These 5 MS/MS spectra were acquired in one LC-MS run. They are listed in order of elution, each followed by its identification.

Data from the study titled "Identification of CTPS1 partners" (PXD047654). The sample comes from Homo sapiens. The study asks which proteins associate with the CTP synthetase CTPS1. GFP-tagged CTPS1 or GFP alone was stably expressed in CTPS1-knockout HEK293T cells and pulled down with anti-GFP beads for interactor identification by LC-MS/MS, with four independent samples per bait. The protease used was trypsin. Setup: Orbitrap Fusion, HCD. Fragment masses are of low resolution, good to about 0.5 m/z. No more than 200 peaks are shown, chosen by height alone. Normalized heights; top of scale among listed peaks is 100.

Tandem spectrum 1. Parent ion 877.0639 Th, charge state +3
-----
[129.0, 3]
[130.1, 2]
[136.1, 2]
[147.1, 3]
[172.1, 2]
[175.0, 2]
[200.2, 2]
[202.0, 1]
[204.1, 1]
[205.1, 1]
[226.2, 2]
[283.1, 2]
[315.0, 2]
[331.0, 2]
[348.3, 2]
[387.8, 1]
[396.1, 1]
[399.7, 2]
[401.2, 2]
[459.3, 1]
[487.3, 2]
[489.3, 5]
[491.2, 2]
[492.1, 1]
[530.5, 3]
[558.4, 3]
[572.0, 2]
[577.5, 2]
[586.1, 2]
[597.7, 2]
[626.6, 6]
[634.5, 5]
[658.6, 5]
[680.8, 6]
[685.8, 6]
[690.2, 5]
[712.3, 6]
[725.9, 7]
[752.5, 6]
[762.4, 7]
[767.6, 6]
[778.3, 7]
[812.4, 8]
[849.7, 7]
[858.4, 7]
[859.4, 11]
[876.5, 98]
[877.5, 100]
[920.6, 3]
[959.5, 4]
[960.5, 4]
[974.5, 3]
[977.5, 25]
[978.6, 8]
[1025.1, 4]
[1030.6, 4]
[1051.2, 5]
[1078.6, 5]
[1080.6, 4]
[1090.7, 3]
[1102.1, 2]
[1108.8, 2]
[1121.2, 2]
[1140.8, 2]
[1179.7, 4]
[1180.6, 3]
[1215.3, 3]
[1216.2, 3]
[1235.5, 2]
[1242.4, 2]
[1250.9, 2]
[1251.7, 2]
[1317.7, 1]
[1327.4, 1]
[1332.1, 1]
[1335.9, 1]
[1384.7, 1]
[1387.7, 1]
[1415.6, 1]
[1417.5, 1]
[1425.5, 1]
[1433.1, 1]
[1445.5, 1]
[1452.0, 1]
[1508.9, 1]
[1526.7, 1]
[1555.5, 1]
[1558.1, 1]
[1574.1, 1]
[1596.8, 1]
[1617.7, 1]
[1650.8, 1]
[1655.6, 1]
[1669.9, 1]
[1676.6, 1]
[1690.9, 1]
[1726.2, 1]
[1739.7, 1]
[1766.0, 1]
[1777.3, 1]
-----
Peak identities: 147.1: y1 +K; 348.3: y6++; 752.5: y7 +G; 977.5: y9 +PQ; 489.3: y9++; 1078.6: y10 +T; 1179.7: y11 +T; 1250.9: y12 +A; 1669.9: y16; 1251.7: b13; 626.6: b13++; 725.9: b15++ +QA; 1242.4: b25++; 129.0: y1-H2O; 767.6: b16-H2O++; 136.1: Y immonium; 978.6: y9 isotope; 1180.6: y11 isotope
Peptide matches:
1. FGGSGGM[Oxidation]NHVSGM[Oxidation]QATTPQGSNYALK [90%]
Mods: oxidation on M7 and oxidation on M13
Chemical formula: C109H169N33O39S2
Residues whose order the peaks leave open: F1-V10, S11-M13, P18-Q19, S21-L25

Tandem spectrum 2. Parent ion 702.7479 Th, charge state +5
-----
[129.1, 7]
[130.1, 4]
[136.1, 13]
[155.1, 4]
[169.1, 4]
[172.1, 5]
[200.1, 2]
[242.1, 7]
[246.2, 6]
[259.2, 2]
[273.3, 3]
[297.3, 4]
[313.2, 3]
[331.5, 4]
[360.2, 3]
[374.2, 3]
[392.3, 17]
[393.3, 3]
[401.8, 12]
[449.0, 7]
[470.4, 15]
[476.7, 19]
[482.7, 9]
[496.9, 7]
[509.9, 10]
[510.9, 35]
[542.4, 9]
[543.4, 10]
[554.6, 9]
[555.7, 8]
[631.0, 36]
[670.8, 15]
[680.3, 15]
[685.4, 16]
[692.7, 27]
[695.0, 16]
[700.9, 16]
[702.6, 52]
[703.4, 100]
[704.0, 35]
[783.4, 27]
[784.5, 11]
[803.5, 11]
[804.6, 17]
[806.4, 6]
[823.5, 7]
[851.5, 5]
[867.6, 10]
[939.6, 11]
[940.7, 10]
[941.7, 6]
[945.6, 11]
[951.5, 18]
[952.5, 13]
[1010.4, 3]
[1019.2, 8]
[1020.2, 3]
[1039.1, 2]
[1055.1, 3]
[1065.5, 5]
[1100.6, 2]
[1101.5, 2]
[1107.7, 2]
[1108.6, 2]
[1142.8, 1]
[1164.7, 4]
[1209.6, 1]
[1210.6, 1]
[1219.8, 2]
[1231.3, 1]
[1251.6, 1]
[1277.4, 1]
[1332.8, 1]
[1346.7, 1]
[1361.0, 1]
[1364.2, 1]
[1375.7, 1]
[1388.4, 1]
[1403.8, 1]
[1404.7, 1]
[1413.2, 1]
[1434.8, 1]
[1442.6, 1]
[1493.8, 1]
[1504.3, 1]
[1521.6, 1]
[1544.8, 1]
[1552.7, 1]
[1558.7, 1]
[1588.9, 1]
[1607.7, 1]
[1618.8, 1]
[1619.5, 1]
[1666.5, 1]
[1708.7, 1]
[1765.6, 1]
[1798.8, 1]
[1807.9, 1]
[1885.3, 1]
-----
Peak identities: 246.2: y2 +VK; 374.2: y3 +Q; 542.4: y5 +PA; 783.4: y8 +PGS; 392.3: y8++; 951.5: y10 +PA; 476.7: y10++; 1209.6: y13 +NGS; 510.9: b9++; 823.5: b15++; 945.6: b17++ +ED; 631.0: b17+++; 1019.2: b18++ +M[Oxidation]; 136.1: Y immonium; 784.5: y8 isotope; 952.5: y10 isotope; 1210.6: y13 isotope
Peptide matches:
1. RSRPEAVSHPLNTVTEDM[Oxidation]YTNGSPAPGSPAQVK [99%]
Mods: oxidation on M18
Chemical formula: C148H237N45O52S
Residues whose order the peaks leave open: R1-H9, P10-T15, E16-D17, Y19-T20, N21-S23, P24-A25, P26-S28, P29-A30, V32-K33

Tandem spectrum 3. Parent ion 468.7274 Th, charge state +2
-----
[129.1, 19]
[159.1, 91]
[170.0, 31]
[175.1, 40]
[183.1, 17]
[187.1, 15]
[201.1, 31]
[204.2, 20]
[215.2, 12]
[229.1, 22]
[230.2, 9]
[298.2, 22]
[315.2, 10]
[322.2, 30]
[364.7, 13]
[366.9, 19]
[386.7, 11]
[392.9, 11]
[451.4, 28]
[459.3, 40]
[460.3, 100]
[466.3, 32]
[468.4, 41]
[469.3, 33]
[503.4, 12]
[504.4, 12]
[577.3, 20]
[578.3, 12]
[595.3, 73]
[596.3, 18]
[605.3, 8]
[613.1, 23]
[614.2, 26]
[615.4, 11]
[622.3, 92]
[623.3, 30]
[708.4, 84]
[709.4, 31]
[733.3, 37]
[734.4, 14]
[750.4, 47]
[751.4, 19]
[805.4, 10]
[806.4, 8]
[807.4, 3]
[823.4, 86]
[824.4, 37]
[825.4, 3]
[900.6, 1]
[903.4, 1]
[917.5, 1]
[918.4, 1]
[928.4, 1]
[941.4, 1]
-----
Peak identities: 175.1: y1 +R; 322.2: y2 +M[Oxidation]; 466.3: y4 +SG; 622.3: y5 +R; 750.4: y6 +Q; 315.2: b2 +WQ; 615.4: b5 +RSG; 605.3: y5-NH3; 298.2: b2-NH3; 459.3: parent-H2O++; 623.3: y5 isotope; 751.4: y6 isotope
Peptide matches:
1. WQRSGM[Oxidation]R [99%]
Mods: oxidation on M6
Chemical formula: C38H61N15O11S
Residues whose order the peaks leave open: S4-G5

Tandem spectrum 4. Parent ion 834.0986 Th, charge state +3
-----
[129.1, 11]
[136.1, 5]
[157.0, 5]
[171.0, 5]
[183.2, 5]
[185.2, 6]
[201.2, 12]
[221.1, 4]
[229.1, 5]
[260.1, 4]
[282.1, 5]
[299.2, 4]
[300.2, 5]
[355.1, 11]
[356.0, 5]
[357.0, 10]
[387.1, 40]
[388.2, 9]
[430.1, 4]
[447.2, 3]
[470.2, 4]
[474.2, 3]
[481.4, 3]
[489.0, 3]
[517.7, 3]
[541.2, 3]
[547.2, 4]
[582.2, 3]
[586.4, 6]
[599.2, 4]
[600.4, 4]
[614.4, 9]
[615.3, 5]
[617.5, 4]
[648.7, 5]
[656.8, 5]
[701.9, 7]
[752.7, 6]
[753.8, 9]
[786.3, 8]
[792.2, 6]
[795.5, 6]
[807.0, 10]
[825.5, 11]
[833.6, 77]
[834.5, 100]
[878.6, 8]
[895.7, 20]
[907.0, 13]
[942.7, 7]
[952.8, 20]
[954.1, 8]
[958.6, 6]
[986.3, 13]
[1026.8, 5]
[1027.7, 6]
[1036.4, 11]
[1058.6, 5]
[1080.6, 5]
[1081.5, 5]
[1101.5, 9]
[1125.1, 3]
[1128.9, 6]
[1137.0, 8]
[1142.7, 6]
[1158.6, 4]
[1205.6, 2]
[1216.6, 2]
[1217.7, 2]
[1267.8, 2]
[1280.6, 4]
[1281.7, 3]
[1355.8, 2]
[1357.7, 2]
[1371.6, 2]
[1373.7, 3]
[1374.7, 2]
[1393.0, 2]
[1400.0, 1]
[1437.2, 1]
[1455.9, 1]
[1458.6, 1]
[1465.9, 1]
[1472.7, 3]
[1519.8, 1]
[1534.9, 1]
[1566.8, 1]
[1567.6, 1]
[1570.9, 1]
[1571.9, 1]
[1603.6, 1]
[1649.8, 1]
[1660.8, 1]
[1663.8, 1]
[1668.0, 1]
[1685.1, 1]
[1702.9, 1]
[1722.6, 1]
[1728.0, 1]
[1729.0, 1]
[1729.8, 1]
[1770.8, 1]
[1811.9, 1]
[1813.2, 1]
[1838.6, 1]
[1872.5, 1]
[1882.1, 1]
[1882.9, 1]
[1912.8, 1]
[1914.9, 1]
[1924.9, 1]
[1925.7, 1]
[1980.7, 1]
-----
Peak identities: 260.1: y2 +LK; 614.4: y6; 958.6: y10; 1373.7: y14; 1472.7: y15 +V; 1571.9: y16 +V; 878.6: y18++ +PS; 586.4: y18+++; 907.0: y19++ +G; 942.7: y20++ +A; 986.3: y21++ +S; 1101.5: y23++ +ET; 1137.0: y24++ +A; 229.1: b2 +EV; 300.2: b3 +A; 617.5: b6 +ETS; 129.1: y1-H2O; 825.5: y9-H2O; 1355.8: y14-H2O; 282.1: b3-H2O; 201.2: a2; 1036.4: b22++ or y22++; 1374.7: y14 isotope
Peptide matches:
1. EVAETSAGPSVVSVKTDGGDPSGLLK [99%]
Mods: none
Chemical formula: C106H178N28O41
Residues whose order the peaks leave open: E1-V2, E4-T5, P9-S10, S13-T16, D17-D20, P21-L24, L25-K26

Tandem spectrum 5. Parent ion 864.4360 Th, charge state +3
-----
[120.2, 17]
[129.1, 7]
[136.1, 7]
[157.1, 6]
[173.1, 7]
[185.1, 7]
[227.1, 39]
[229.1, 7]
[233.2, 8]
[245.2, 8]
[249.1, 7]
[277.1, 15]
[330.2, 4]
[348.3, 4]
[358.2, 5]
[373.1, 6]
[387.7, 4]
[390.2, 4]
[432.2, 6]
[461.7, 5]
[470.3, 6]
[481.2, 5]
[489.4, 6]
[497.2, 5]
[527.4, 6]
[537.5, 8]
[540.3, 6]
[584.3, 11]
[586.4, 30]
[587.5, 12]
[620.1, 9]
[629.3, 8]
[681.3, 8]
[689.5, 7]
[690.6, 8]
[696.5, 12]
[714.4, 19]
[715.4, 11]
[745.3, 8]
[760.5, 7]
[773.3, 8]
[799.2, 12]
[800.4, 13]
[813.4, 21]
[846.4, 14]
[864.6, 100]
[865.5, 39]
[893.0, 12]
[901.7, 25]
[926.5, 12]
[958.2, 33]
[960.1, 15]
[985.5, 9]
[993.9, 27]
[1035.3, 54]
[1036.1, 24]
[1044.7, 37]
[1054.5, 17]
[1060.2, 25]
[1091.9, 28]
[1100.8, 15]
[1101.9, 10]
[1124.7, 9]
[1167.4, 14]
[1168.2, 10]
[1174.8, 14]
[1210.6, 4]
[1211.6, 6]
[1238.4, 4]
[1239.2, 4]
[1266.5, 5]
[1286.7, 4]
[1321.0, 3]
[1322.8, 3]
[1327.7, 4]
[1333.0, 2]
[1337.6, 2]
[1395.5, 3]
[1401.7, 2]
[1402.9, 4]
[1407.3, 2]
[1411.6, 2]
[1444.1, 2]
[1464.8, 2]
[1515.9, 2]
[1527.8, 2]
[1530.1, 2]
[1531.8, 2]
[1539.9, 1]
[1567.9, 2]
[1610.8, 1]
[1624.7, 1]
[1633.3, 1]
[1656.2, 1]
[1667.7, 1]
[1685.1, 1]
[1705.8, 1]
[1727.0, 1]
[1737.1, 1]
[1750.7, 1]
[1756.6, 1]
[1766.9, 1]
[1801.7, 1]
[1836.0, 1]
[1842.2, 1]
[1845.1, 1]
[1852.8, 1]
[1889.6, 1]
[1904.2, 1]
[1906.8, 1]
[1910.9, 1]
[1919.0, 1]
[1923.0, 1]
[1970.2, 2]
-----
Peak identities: 245.2: y2 +EP; 358.2: b3 +KTK; 1286.7: b11; 1401.7: b12 +D; 1515.9: b13 +N; 901.7: b17++; 958.2: b18++ +L; 993.9: b19++ +A; 696.5: b20+++ +T; 1100.8: b21++ +I; 227.1: y2-H2O; 584.3: b5-H2O; 1035.3: b20-H2O++; 330.2: a3; 120.2: F immonium
Peptide matches:
1. KTKPM[Oxidation]LETEVLDNDGGGLATIFEP [99%]
Mods: oxidation on M5
Chemical formula: C113H183N27O40S
Residues whose order the peaks leave open: K1-K3, P4-L11, D14-G17, E23-P24